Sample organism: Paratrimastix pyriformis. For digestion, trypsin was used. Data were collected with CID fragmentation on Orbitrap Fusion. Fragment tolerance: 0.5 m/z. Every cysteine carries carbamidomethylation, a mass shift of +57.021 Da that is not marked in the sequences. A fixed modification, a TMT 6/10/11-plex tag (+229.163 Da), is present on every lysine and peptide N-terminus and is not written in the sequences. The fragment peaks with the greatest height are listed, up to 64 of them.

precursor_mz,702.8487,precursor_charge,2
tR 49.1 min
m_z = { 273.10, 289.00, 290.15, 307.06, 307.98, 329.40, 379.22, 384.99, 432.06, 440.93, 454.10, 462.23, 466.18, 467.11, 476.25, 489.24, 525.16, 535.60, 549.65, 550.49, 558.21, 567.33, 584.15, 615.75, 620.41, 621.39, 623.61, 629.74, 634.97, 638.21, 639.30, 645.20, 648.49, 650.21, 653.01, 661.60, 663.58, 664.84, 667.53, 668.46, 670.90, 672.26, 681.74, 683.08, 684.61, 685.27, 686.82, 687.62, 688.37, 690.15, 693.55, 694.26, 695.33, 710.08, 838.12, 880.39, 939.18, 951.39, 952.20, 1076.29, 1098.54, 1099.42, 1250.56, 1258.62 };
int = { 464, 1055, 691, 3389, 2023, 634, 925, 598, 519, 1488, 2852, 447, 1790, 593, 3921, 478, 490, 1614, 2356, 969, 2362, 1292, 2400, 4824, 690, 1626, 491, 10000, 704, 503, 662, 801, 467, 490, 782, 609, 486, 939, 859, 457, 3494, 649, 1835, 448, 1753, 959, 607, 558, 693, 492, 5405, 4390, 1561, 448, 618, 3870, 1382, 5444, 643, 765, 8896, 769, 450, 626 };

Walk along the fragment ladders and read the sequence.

With m/z 702.8487 and charge 2+, the precursor has a neutral mass of 1403.683 Da.

Beginning at water plus a proton (19.018), read the y ions from the C-terminus:
y2 307.06: +288.04 = a gap that fits C(+57.02) + Q (order open)
y3 454.10: +147.04 = F
y4 525.16: +71.06 = A
y? 1076.29: +551.13 = an unread stretch
The last y ion falls 328.40 short of MH+, which corresponds to V with the terminal +229.16

In the b series, reading runs from the N-terminus and begins at a proton (1.007):
b2 466.18: +465.17 = a gap that fits H + V, after taking off the terminal +229.16 (order open)
b3 567.33: +101.15 = T
b4 695.33: +128.00 = Q
b6 880.39: +185.06 = a gap that fits A + N, or G + Q (order open)
b7 951.39: +71.00 = A
b8 1098.54: +147.15 = F
b9 1258.62: +160.08 = C(+57.02)
From the last b ion to the whole peptide (MH+, less water): 128.06 = Q

Joining the ladders at b 466.18 and y 1076.29: 136.77 = H

Putting the steps together: VHTQ[185.06 Da]AFCQ. This is not a full sequence.

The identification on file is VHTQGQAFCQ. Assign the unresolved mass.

GQ weighs 185.080, for the gap of 185.06.
Peptide mass: 1403.682 Da (calculated).

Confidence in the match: 99%
Annotation: y2-H2O at 289.00 | y2 at 307.06 | b6++ at 440.93 | y3 at 454.10 | b2 at 466.18 | b2 isotope at 467.11 | b7++ at 476.25 | y4 at 525.16 | b8++ at 549.65 | b3 at 567.33 | b9++ at 629.74 | prec-H2O++ at 693.55 | b4 at 695.33 | b6 at 880.39 | b7 at 951.39 | b7 isotope at 952.20 | y9 at 1076.29 | b8 at 1098.54 | b8 isotope at 1099.42 | b9 at 1258.62